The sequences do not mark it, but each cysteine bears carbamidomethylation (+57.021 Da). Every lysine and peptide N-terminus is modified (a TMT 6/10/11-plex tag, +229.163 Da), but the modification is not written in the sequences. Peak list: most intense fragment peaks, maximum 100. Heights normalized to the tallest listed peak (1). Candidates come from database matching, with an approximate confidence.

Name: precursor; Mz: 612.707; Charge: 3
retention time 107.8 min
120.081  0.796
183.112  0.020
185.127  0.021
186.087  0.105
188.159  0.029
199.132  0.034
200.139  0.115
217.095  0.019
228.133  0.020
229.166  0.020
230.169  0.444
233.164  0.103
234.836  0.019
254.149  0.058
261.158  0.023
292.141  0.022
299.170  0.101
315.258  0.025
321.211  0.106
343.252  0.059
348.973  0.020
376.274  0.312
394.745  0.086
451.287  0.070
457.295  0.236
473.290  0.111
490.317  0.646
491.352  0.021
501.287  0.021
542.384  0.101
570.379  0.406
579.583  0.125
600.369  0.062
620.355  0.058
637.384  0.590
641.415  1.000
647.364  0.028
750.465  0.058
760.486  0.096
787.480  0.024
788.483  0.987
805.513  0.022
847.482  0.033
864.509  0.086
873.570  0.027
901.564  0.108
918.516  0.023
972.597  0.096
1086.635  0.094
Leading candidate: LNLAFIANLFNK [firm, 99%]
Monoisotopic mass: 1835.1075 Da
Intensity explained: 88%
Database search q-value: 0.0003
Source protein: Plastin-2 (Lcp1, Q61233)
Taxon: Mus musculus
Order not fixed by the main ion series: none
Peak labels: 120.081 = imm F, 185.127 = LA internal, 186.087 = AN internal, 200.139 = NL-28 internal, 228.133 = NL internal, 230.169 = intact tag, 233.164 = FI-28 internal, 261.158 = FI internal, 299.170 = NLA internal, 315.258 = a1, 343.252 = b1, 376.274 = y1, 457.295 = b2, 473.290 = y2-17, 490.317 = y2, 542.384 = a3, 570.379 = b3, 620.355 = y3-17, 637.384 = y3, 641.415 = b4, 750.465 = y4, 760.486 = a5, 788.483 = b5, 847.482 = y5-17, 864.509 = y5, 873.570 = a6, 901.564 = b6, 918.516 = y6-17, 972.597 = b7

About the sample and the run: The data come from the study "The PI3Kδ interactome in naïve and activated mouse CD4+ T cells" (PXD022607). This sample is of Mus musculus origin. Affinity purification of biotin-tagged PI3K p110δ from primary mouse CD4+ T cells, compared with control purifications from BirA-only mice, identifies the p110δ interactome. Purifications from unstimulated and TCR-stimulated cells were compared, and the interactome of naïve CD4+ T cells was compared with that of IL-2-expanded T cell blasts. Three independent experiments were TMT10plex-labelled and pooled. The sample: material: CD4+ T cell blasts; extract: streptavidin affinity purification; mixed: p110δ-AviTag vs control pull-down, unstimulated vs TCR-stimulated. Enzymatic digestion was performed using trypsin. Acquisition details: instrument Q Exactive Plus, fragmentation HCD.